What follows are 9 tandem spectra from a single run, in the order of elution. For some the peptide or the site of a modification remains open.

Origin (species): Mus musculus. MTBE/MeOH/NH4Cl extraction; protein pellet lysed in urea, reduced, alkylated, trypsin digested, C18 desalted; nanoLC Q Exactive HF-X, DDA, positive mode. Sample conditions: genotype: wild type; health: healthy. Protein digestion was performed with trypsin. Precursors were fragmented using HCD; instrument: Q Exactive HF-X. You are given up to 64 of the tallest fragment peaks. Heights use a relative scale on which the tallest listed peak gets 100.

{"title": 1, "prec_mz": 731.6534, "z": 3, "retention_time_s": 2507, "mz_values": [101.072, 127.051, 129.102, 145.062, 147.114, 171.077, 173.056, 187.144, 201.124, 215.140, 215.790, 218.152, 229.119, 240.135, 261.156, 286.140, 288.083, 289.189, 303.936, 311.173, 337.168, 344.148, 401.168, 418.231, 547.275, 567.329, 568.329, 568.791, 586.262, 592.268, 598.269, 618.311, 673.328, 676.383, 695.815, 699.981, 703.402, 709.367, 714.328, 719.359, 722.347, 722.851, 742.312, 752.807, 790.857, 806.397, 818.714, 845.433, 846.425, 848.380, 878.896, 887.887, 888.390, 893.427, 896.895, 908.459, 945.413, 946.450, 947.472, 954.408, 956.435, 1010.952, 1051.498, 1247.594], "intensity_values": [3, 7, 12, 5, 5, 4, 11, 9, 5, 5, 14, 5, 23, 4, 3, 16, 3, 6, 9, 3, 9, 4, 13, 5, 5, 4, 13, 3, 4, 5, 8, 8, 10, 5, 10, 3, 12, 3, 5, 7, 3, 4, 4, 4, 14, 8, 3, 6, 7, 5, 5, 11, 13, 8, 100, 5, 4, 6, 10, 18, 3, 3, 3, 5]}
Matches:
* GDLDPDDREEGTSSTAEEAAK | almost certain
Modified residues: none | Chemical formula: C86H137N25O42 | Theoretical neutral mass: 2191.9353 Da | Protein: Methionine aminopeptidase 2 (Metap2, O08663) | Protein's organism: Mus musculus
Peaks accounted for: y17²⁺ = 896.90, int DL = 229.12, y18²⁺ = 954.41, b3 = 286.14, y15²⁺ = 790.86, y17-NH3²⁺ = 888.39, b4 = 401.17, y1-H2O = 129.10, b2 = 173.06, y17-H2O²⁺ = 887.89, y8 = 806.40, y9 = 893.43, y6 = 618.31, y7 = 719.36, y3 = 289.19, y16²⁺ = 848.38, y5 = 547.28, y2 = 218.15, y1 = 147.11, y4 = 418.23, y2-NH3 = 201.12, a2 = 145.06, int DLD = 344.15, y18-H2O²⁺ = 945.41, y11 = 1051.50, y19²⁺ = 1010.95

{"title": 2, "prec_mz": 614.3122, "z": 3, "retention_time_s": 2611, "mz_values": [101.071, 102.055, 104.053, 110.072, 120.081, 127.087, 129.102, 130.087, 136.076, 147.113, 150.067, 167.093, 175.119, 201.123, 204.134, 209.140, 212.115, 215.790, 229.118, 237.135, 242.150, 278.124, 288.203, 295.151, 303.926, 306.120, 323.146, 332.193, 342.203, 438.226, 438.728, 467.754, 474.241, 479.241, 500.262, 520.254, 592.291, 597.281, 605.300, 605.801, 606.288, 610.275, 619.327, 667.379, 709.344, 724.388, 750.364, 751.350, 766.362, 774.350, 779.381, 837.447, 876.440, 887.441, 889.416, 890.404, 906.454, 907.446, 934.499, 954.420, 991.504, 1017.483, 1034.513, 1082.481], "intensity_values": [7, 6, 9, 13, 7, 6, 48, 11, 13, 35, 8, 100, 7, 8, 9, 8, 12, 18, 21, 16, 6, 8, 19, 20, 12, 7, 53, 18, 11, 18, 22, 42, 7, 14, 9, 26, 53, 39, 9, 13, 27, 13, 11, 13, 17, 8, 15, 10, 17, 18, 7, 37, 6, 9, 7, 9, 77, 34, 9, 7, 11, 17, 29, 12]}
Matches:
* VGPP[Oxidation]GPSGNAGPP[Oxidation]GPP[Oxidation]GPVGK | about even
Peaks accounted for: a2 = 129.10, y10²⁺ = 467.75, y9 = 837.45, y1 = 147.11, y7 = 667.38, y1-NH3 = 130.09, y2 = 204.13, y10 = 934.50, b11-NH3 = 890.40, y8 = 724.39, b11-H2O = 889.42

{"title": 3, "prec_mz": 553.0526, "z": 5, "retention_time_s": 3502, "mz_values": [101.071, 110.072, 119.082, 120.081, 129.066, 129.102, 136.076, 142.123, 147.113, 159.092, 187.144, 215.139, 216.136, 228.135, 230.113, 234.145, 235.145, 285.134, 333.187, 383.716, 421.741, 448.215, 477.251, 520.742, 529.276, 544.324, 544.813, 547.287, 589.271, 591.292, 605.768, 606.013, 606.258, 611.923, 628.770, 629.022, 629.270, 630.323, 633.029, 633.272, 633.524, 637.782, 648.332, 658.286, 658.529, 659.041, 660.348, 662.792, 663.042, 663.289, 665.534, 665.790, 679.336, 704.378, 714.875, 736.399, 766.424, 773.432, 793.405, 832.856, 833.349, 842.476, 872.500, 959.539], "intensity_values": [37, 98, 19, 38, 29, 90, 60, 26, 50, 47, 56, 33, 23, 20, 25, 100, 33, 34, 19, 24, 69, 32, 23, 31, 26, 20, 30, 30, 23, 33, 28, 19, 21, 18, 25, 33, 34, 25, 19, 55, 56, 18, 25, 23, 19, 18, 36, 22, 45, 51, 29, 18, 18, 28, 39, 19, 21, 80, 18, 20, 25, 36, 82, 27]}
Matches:
* LTQFHFHWGNSNDHGSEHT[Dehydrated]VDGTR | less likely
* LTQFHFHWGNSNDHGSE[Dehydrated]HTVDGTR | less likely
* LTQFHFHWGNSNDHGS[Dehydrated]EHTVDGTR | less likely
Peaks accounted for, assuming the first: imm(H) = 110.07, a2 = 187.14, y18³⁺ = 663.29, imm(W) = 159.09, imm(F) = 120.08, imm(Q) = 101.07, b2 = 215.14, y4 = 448.22, y10²⁺ = 520.74, y5 = 547.29, y5-H2O = 529.28, y6 = 630.32, y11²⁺ = 589.27, y16²⁺ = 832.86, y3 = 333.19, y12-H2O²⁺ = 637.78

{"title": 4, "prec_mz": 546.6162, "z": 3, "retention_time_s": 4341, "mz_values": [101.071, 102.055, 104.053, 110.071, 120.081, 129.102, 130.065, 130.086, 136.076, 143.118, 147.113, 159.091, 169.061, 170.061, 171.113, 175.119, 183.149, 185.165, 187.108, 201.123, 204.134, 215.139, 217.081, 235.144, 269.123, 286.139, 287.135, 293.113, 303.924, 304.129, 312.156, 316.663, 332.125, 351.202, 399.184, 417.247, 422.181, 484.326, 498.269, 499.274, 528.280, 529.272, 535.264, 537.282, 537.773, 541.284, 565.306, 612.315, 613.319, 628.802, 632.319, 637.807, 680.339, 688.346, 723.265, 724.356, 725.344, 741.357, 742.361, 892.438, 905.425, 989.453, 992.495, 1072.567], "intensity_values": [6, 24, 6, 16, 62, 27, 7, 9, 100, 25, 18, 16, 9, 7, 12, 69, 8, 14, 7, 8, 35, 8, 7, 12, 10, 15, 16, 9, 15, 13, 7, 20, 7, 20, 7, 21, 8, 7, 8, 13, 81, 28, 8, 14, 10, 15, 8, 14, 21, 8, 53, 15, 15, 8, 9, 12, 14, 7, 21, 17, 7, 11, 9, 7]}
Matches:
* GLQEHPMVLPIC[Carbamidomethyl]SR selected as M+1 | almost certain
Modified residues: carbamidomethylation on C12 | Chemical formula: C70H117N21O20S2 | Theoretical neutral mass: 1635.8225 Da | Protein: Valine--tRNA ligase, mitochondrial (Vars2, Q3U2A8) | Protein's organism: Mus musculus
Peaks accounted for: y1 = 175.12, y5 = 632.32, a2 = 143.12, imm(E) = 102.06, y5²⁺ = 316.66, b8 = 892.44, imm(H) = 110.07, b2 = 171.11, b12²⁺ = 688.35, y3 = 422.18, y4 = 535.26, y9 = 1072.57, imm(Q) = 101.07, imm(M) = 104.05

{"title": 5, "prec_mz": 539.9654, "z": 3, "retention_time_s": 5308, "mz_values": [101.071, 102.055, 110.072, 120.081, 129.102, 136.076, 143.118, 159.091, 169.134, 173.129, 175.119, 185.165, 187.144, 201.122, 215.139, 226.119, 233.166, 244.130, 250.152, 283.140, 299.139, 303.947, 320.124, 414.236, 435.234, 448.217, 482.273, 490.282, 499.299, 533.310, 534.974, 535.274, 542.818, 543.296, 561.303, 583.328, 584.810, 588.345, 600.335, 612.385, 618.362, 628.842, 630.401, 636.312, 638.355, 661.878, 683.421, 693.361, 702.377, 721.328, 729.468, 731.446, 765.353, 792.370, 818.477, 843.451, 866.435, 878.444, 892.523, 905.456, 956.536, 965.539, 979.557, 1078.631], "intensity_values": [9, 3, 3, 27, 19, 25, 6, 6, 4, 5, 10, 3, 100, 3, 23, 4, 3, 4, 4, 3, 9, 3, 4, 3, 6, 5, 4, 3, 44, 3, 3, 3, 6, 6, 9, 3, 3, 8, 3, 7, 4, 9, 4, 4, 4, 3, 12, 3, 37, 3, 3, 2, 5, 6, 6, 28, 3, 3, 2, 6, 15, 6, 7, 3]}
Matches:
* TLFGDKLC[Carbamidomethyl]AIPNLR | almost certain
Modified residues: carbamidomethylation on C8 | Chemical formula: C72H120N20O20S | Theoretical neutral mass: 1616.8708 Da | Protein: Albumin (Alb, P07724) | Protein's organism: Mus musculus
Peaks accounted for: a2 = 187.14, y4 = 499.30, y12²⁺ = 702.38, y7 = 843.45, imm(F) = 120.08, b2 = 215.14, y8 = 956.54, y6 = 683.42, y1 = 175.12, y11²⁺ = 628.84, y5 = 612.39, y9²⁺ = 542.82, int FGDK = 448.22, int DK = 244.13, int FGD = 320.12, y4-NH3 = 482.27, y4²⁺ = 250.15, int GDKL = 414.24, y10²⁺ = 600.34

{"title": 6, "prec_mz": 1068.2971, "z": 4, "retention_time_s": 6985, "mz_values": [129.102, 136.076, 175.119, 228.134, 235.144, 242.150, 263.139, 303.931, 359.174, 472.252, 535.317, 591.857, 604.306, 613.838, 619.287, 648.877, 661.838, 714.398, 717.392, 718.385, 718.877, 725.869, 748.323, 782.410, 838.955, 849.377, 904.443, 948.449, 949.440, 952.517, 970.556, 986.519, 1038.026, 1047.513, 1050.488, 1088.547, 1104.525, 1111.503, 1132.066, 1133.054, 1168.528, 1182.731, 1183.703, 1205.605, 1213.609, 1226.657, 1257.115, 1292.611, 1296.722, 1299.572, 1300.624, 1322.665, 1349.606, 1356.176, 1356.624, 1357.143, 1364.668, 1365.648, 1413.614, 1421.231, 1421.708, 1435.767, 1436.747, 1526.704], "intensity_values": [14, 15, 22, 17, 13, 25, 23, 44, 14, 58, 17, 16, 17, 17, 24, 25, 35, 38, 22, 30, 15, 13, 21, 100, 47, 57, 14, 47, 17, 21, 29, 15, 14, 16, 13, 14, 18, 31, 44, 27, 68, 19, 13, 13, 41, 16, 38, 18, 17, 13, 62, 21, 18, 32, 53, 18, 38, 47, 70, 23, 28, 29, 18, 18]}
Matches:
* KLDVLSNSLVINMLQSSYSTC[Carbamidomethyl]VLVSEENKEAVITAQER selected as M+2 | more likely than not
* KLDVLSNSLVINMLQ[Deamidated]SSYSTC[Carbamidomethyl]VLVSEENKEAVITAQER selected as M+1 | less likely
Peaks accounted for, assuming the first: y23²⁺ = 1300.62, y20²⁺ = 1132.07, y21²⁺ = 1213.61, y22²⁺ = 1257.12, y24²⁺ = 1364.67, b13²⁺ = 714.40, b9 = 970.56, b12²⁺ = 648.88, y6 = 717.39, y1 = 175.12, b10²⁺ = 535.32, y5 = 604.31, b11²⁺ = 591.86, imm(Y) = 136.08, int INM = 359.17, y19²⁺ = 1088.55, y18²⁺ = 1038.03

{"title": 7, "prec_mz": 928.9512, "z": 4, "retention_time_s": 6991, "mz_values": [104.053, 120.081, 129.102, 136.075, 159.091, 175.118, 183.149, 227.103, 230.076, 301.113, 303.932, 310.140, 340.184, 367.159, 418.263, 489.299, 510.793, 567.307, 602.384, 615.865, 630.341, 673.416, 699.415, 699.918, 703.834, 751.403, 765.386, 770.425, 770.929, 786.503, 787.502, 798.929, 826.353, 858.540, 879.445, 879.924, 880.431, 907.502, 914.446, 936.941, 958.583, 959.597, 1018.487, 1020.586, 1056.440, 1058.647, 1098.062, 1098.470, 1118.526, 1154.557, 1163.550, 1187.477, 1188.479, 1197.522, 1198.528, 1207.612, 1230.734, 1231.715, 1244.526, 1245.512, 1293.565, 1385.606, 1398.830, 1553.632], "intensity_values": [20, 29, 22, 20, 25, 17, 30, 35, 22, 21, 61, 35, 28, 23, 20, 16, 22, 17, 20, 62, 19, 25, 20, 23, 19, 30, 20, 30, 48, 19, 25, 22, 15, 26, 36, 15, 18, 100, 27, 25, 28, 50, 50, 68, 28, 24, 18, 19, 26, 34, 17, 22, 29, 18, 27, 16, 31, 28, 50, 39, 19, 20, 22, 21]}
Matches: not identified

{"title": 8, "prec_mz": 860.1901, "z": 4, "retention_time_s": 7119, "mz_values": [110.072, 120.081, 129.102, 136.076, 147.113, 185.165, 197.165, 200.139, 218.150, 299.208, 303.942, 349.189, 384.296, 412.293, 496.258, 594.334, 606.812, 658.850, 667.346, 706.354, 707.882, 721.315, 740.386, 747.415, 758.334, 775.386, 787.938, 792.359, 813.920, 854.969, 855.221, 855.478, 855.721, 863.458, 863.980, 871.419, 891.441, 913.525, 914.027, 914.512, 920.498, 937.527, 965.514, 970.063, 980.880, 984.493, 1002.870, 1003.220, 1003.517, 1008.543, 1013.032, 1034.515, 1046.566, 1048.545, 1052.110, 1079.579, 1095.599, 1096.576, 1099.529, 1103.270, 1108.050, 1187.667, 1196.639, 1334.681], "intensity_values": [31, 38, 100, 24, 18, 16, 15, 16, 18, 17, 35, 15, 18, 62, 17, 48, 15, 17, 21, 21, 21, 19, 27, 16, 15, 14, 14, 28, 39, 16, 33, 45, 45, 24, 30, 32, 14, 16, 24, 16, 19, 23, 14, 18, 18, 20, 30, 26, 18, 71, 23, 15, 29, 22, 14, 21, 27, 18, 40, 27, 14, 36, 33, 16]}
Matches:
* C[Carbamidomethyl]PAQLGMLLDLQAGELVFYEPASGTVLHIHR selected as M+2 | about even
* C[Carbamidomethyl]PAQLGMLLDLQ[Deamidated]AGELVFYEPASGTVLHIHR selected as M+1 | less likely
Protein: B box and SPRY domain-containing protein (Bspry, Q80YW5) | Protein's organism: Mus musculus
Peaks accounted for, assuming the first: y11²⁺ = 594.33, b10 = 1099.53, y14²⁺ = 813.92, imm(F) = 120.08, y11 = 1187.67, b8 = 871.42, imm(H) = 110.07, y13²⁺ = 740.39, imm(Y) = 136.08, y15²⁺ = 863.46, y18²⁺ = 1013.03, y19²⁺ = 1048.55, b9 = 984.49, y12²⁺ = 658.85, b7 = 758.33

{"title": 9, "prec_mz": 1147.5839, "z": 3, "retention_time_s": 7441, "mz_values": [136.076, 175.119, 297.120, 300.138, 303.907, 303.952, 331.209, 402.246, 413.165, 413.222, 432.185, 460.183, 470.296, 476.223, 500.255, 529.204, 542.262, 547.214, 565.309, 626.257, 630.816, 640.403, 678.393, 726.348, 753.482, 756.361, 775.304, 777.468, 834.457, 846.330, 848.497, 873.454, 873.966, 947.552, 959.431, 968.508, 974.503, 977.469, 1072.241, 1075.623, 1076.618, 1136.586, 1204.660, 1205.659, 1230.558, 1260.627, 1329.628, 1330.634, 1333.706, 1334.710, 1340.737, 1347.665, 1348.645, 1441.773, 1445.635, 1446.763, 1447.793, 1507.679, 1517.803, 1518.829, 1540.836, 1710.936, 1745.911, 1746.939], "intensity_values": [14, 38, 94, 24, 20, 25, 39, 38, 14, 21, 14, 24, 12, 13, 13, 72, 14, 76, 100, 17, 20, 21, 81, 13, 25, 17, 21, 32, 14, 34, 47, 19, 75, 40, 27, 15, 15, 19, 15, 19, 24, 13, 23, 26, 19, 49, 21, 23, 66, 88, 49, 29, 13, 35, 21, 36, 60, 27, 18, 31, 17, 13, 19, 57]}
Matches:
* LKGQMIYLPEADSILFLC[Carbamidomethyl]SPSVMNLDDLTR selected as M+1 | about even
Peaks accounted for: y11 = 1260.63, b8 = 947.55, y1 = 175.12, y12 = 1347.67, y13 = 1507.68, y12-NH3 = 1330.63, y12-H2O = 1329.63, y11²⁺ = 630.82, y8 = 977.47, b7 = 834.46, imm(Y) = 136.08